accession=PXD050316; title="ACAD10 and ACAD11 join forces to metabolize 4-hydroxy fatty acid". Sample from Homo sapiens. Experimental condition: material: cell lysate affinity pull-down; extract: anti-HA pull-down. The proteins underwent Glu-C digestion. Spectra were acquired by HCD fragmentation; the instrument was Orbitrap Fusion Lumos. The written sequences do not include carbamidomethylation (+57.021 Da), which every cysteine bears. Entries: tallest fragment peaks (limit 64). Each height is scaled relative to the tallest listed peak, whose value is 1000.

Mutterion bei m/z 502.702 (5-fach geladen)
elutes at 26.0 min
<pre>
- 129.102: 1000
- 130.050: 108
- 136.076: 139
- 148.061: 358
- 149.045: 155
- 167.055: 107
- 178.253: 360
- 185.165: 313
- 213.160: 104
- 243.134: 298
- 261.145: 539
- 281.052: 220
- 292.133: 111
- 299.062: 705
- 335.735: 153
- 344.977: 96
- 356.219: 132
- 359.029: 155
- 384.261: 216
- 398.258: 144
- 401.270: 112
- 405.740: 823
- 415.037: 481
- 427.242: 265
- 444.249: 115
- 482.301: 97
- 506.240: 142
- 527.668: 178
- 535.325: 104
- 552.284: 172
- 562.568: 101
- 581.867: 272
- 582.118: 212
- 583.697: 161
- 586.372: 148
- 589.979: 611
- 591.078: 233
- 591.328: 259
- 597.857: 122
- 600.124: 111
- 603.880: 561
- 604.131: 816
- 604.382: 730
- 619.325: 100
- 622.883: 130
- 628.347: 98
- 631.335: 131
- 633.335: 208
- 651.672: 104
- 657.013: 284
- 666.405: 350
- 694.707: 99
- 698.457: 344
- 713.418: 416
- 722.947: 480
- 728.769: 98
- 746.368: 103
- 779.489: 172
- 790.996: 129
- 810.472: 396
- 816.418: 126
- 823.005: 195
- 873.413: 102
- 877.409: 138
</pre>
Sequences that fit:
1. VLNKAGPNASIISLKSDKKRKLE	0.90
Explained intensity: 20%; Protein match: RNA cytidine acetyltransferase (NAT10, Q9H0A0); Measured neutral mass: 2508.474 Da
Annotation:
y2 261.145
y12^2 722.947
y1 148.061
y11^2 666.405
a2 185.165
y2-H2O 243.134
y14^2 823.005
y13^2 779.489
y10^2 622.883
y6^2 401.270
y1-H2O 130.050
b2 213.160
y12^3 482.301